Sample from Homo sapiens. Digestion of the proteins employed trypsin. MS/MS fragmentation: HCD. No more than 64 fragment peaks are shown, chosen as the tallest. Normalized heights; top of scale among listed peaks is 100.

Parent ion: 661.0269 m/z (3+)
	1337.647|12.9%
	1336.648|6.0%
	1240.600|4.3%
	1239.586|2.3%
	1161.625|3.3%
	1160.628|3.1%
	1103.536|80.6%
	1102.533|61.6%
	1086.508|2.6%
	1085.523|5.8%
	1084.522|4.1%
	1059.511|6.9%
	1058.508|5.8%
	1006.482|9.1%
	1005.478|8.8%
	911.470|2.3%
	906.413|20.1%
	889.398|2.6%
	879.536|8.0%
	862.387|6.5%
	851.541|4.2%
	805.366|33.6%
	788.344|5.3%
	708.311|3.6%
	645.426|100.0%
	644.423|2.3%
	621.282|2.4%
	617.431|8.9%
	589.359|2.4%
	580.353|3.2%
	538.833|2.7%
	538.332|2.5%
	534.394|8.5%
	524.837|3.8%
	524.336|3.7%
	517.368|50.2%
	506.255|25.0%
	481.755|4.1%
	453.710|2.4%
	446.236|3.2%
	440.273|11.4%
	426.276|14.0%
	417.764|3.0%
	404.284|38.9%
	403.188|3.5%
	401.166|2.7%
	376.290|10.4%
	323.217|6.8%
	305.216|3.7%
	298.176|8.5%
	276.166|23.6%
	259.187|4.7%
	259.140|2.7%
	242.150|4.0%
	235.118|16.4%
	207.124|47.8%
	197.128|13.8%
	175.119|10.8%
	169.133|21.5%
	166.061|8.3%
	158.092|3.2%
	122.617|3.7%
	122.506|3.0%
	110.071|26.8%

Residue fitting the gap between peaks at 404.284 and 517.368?
That is a gap of 113.084, so it matches leucine or isoleucine (L/I) (residue mass 113.084).

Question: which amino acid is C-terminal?
R, arginine.

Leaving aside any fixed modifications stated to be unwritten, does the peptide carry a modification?
Yes, the peptide bears a TMTpro tag on the N-terminus.

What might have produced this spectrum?
[+304.2071]-VLQPHPVTPSDTETR - near certain, 99%

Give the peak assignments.
* 645.426 = b3
* 1103.536 = y10 13C
* 1102.533 = y10
* 517.368 = b2
* 207.124 = int PH-CO
* 404.284 = b1
* 805.366 = y7
* 110.071 = imm. H
* 506.255 = y4
* 276.166 = y2
* 169.133 = int PV-CO
* 906.413 = y8
* 235.118 = int PH
* 197.128 = int PV
* 440.273 = b5^2
* 175.119 = y1
* 376.290 = a1
* 1006.482 = y9 13C
* 617.431 = a3
* 1005.478 = y9
* 298.176 = int PVT
* 879.536 = b5
* 1336.648 = y12
* 788.344 = y7-NH3
* 851.541 = a5
* 1084.522 = y10-H2O
* 242.150 = int LQ
* 305.216 = tag ion
* 708.311 = y6
* 403.188 = y7^2
* 158.092 = y1-NH3
* 538.833 = b7^2 13C
* 401.166 = int TPSD
* 259.140 = y2-NH3
* 889.398 = y8-NH3
* 538.332 = b7^2
* 621.282 = y5
* 453.710 = y8^2
* 1239.586 = y11

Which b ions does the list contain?
b1, b2, b3, b5 and b7.